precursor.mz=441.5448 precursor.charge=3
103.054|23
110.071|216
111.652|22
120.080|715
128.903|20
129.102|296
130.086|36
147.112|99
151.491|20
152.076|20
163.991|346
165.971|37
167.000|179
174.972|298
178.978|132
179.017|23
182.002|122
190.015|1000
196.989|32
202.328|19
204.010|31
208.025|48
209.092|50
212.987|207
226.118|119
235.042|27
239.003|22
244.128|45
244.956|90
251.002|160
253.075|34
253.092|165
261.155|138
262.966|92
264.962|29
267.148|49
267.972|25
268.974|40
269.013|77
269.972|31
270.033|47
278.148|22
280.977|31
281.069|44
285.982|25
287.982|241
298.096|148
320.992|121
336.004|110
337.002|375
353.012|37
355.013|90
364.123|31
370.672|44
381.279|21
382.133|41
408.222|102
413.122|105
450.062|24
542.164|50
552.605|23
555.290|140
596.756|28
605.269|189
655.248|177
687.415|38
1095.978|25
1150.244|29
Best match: IC[+57.0215]HDELFFNK (prob. 99%)
Modifications: carbamidomethylation on C2; Molecular formula: C60H87N15O17S; Theoretical neutral mass: 1321.6125 Da; Precursor mass error: +0.0 ppm; Share of listed intensity explained: 32%; Cleavages seen: 6 of 9; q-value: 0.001; Protein match: Chitin-binding type-2 domain-containing protein (Bm14333, A0A4E9EXR6); Position in protein: 270-279; Taxon: Brugia malayi; Neutral mass: 1321.613 Da
Peaks accounted for: 110.071 [imm. H]; 120.080 [imm. F]; 129.102 [y1-H2O]; 130.086 [y1-NH3]; 147.112 [y1]; 244.128 [y2-NH3]; 261.155 [y2]; 278.148 [y4^2+]; 364.123 [int(HDE-H2O)]; 382.133 [int(HDE)]; 408.222 [y3]; 413.122 [int(C[+57.0215]HD)]; 542.164 [int(C[+57.0215]HDE)]; 555.290 [y4]; 596.756 [y9-NH3^2+]; 605.269 [y9^2+]; 655.248 [b5]

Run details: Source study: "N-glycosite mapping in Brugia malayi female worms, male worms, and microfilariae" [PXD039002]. Sample from Brugia malayi. Conditions of this sample: material: whole worms; time: adult female; treatment: PNGase F deglycosylation in 18O water; extract: total tryptic peptides (no enrichment). The digestion used trypsin. These are HCD spectra acquired on Q Exactive.